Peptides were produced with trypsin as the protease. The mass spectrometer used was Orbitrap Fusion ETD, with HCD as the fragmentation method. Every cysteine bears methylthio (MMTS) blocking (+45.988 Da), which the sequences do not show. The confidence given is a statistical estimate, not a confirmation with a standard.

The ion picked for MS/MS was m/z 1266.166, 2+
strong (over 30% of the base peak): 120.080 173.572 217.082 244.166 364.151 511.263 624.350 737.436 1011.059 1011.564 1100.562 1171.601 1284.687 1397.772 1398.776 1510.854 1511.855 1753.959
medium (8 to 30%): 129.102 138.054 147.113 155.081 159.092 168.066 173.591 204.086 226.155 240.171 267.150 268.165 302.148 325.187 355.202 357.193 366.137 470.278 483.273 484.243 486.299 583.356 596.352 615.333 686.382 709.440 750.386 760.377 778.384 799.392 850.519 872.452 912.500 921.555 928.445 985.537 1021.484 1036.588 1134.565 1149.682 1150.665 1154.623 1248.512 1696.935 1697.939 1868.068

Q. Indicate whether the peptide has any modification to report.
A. No modification to report.

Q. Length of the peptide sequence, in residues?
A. 22 residues long.

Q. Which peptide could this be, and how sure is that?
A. {"TDFFPGLGWLLLADLWAELEPK": 0.99}

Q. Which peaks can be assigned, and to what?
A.
mz,ion
120.080,immonium F
129.102,y1-H2O+
147.113,y1+
155.081,internal PG
159.092,immonium W
217.082,b2+
226.155,y2-H2O+
244.166,y2+
268.165,internal PGL
302.148,internal FPG
325.187,internal PGLG
355.202,y3-H2O+
357.193,internal LGW
364.151,b3+
470.278,internal LGWL
511.263,internal PGLGW
615.333,y5+
624.350,internal PGLGWL
750.386,a7+
778.384,b7+
872.452,y7+
985.537,y8+
1011.059,y18++
1011.564,y18++ isotope
1021.484,b9+
1100.562,y9+
1134.565,b10+
1171.601,y10+
1284.687,y11+
1397.772,y12+
1398.776,y12+ isotope
1510.854,y13+
1511.855,y13+ isotope
1696.935,y14+
1697.939,y14+ isotope
1753.959,y15+

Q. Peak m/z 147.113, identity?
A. The m/z 147.113 peak is y1+, meaning the last residue (K), charge 1+.

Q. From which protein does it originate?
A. Alpha-1,3-mannosyl-glycoprotein 2-beta-N-acetylglucosaminyltransferase (Mgat1, P27808), residues 263 to 284.

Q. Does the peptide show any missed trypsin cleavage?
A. No missed cleavages.

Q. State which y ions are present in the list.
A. y1, y2, y5, y7, y8, y9, y10, y11, y12, y13, y14, y15 and y18.